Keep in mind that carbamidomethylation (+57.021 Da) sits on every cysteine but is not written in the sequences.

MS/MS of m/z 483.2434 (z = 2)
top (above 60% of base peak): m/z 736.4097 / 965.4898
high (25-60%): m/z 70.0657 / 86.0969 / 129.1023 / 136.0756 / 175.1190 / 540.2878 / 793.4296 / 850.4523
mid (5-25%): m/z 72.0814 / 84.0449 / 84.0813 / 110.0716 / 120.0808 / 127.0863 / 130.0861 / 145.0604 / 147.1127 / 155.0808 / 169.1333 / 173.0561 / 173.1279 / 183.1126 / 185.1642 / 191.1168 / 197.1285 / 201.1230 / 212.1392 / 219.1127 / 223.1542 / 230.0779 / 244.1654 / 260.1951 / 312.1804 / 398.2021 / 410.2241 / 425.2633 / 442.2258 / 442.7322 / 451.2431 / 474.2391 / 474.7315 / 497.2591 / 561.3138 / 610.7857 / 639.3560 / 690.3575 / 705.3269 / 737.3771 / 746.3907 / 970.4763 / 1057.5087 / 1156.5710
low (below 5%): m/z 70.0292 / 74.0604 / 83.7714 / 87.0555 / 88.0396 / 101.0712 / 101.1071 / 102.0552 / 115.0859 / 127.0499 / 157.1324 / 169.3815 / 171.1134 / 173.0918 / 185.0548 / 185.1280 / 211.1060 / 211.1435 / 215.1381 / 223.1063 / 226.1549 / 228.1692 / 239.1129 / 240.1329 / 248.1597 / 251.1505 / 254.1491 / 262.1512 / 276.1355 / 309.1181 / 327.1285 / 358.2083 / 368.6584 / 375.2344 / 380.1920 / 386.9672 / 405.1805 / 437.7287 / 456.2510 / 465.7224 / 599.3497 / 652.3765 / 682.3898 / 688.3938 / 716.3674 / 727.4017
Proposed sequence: N(deam)GGPVDIHR
Certainty: very high, 99%
Other contenders: -
Modified residues: deamidation on N1
Bond coverage: 8 of 8
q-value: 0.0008
Labelled peaks:
175.1190 → y1
312.1804 → y2
425.2633 → y3
540.2878 → y4
639.3560 → y5
736.4097 → y6
793.4296 → y7
850.4523 → y8
173.0561 → b2
230.0779 → b3
327.1285 → b4
309.1181 → b4-18
88.0396 → a1
145.0604 → a2
474.2391 → prec-18^2
474.7315 → prec-17^2
127.0863 → int. GP-28
155.0808 → int. GP
169.1333 → int. PV-28
197.1285 → int. PV
223.1542 → int. IH-28
251.1505 → int. IH
254.1491 → int. GPV
70.0657 → imm. P
72.0814 → imm. V
86.0969 → imm. L/I
110.0716 → imm. H

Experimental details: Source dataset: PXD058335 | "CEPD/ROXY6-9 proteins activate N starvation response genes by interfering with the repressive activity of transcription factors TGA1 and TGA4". Biological source: Arabidopsis thaliana. Experimental condition: strain: Col-0; material: root; treatment: biotin 150 µM, 1 h; extract: streptavidin pull-down of biotinylated proteins. Digestion enzyme: trypsin. Instrument: Q Exactive HF. Fragment m/z values are singly charged equivalents where a charge could be assigned, and as recorded otherwise.